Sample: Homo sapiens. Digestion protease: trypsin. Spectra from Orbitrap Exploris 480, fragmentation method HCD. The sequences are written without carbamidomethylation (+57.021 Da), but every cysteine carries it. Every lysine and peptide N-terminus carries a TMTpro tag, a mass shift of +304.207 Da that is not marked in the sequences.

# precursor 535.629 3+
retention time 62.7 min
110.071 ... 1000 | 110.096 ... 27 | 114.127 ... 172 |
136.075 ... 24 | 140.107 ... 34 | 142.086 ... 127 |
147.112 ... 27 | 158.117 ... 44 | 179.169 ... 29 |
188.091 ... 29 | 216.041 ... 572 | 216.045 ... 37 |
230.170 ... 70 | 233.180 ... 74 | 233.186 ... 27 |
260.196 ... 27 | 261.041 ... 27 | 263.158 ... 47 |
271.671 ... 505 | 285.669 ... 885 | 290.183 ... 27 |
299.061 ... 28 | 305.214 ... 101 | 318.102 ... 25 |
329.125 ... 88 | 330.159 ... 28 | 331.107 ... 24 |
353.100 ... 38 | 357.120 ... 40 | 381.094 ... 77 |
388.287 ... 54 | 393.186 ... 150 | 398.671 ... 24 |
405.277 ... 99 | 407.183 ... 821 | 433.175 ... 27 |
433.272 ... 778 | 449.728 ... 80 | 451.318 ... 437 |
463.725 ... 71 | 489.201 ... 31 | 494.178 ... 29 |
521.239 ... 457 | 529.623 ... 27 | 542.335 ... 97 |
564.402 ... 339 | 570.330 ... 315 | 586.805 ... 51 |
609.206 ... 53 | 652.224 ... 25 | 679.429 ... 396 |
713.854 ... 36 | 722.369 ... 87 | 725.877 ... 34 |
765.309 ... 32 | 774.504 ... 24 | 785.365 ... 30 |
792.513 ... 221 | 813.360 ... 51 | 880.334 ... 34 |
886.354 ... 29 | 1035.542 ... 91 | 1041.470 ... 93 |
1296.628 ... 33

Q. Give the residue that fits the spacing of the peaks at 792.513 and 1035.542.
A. The gap amounts to 243.029; the matching residue is tyrosine (Y) with phosphorylation at residue mass 243.030.

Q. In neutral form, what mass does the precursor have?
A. Applying (m/z − 1.00728) × 3 yields 1603.865 Da.

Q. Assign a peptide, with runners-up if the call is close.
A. QHY[+79.9663]IDLK
Estimated confidence: 0.99
Other candidates: none

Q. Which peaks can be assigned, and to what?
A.
  110.071 imm H
  136.075 imm Y
  216.041 imm Y(ph)
  285.669 b2++
  305.214 tag ion
  329.125 int Y[+79.9663]I-CO
  353.100 int HY[+79.9663]-CO
  357.120 int Y[+79.9663]I
  381.094 int HY[+79.9663]
  398.671 b3-NH3++
  405.277 a1
  407.183 b3++
  433.272 b1
  451.318 y1
  463.725 b4++
  494.178 int HY[+79.9663]I
  521.239 b5++
  529.623 precursor-H2O+++
  542.335 a2
  564.402 y2
  570.330 b2
  586.805 y6++
  609.206 int HY[+79.9663]ID
  679.429 y3
  774.504 y4-H2O
  785.365 a3
  792.513 y4
  813.360 b3
  1035.542 y5
  1041.470 b5

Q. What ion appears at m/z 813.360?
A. The peak at m/z 813.360 is b3: the first 3 residues (QHY), charge 1+.